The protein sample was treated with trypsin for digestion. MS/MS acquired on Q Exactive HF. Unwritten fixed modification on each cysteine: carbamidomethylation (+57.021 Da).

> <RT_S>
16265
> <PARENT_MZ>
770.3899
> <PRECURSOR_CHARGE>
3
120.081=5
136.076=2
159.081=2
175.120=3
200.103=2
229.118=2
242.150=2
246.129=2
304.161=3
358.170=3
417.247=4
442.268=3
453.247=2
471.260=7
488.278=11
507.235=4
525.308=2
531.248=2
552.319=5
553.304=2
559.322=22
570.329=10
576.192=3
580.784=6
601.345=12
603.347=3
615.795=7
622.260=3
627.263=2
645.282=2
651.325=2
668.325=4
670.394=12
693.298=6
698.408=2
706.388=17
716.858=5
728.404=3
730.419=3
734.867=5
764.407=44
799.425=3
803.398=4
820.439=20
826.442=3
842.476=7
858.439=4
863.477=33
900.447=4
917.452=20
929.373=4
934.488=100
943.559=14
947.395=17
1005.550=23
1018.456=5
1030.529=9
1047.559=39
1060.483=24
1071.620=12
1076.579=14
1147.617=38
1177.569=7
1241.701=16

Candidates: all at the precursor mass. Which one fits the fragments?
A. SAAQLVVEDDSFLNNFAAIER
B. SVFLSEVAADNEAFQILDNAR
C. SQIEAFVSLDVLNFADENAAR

A, namely SAAQLVVEDDSFLNNFAAIER.

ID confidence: 0.99
Matched peaks: 934.488 -> y8, 1047.559 -> y9, 559.322 -> y5, 820.439 -> y7, 917.452 -> y8-NH3, 706.388 -> y6, 488.278 -> y4, 570.329 -> b6, 1030.529 -> y9-NH3, 471.260 -> b5, 552.319 -> b6-H2O, 120.081 -> Imm-F, 803.398 -> y7-NH3, 417.247 -> y3, 175.120 -> y1, 358.170 -> b4, 304.161 -> y2, 553.304 -> b6-NH3, 242.150 -> internal-QL, 453.247 -> b5-H2O, 229.118 -> internal-VE, 200.103 -> internal-AQ
Apparently also in the isolation window: VSTSDAEEQLVAAAAVYIQQGR (3+, m/z 769.39): 601.345 -> y5, 764.407 -> y6, 863.477 -> y7, 947.395 -> b9, 1005.550 -> y9, 1060.483 -> b10